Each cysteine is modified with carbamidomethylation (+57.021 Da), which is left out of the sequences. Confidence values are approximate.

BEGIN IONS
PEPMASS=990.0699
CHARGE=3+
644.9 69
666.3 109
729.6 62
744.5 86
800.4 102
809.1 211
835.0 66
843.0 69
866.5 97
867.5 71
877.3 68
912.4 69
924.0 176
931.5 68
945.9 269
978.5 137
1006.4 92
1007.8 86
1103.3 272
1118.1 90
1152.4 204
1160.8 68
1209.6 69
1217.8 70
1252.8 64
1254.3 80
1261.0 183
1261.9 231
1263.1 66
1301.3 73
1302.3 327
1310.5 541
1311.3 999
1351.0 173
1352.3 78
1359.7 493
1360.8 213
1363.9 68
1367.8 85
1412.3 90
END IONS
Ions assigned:
1006.4	y9
644.9	y12^2 +GPK
744.5	y14^2 +AQ
809.1	y15^2 +E
866.5	y16^2 +D
924.0	y17^2 +D
1152.4	y21^2
1209.6	y22^2 +D
1359.7	y25^2 +VSN
666.3	b6
1352.3	b12
1311.3	b24^2
1217.8	y23-H3PO4^2
1261.0	y24-H3PO4^2
1310.5	y24^2 or y25-H3PO4^2
1351.0	y25-NH3^2 or y25-H2O^2
Top candidate: HIVSNDSS(ph)DSDDEAQGPKGTENEEAEK (confidence 0.35); else HIVSNDS(ph)SDSDDEAQGPKGTENEEAEK (confidence 0.30); else HIVSNDSSDS(ph)DDEAQGPKGTENEEAEK (confidence 0.20)
Too few site-determining ions to place the modification firmly.
Measured neutral mass: 2967.188 Da

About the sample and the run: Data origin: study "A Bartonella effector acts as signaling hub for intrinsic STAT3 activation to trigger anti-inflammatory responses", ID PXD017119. The analysed material came from Mus musculus. Sample details: strain: JAWS II; extract: TiO2 phosphopeptide enrichment. MS used: LTQ Orbitrap Elite. Fragment tolerance: 0.5 m/z.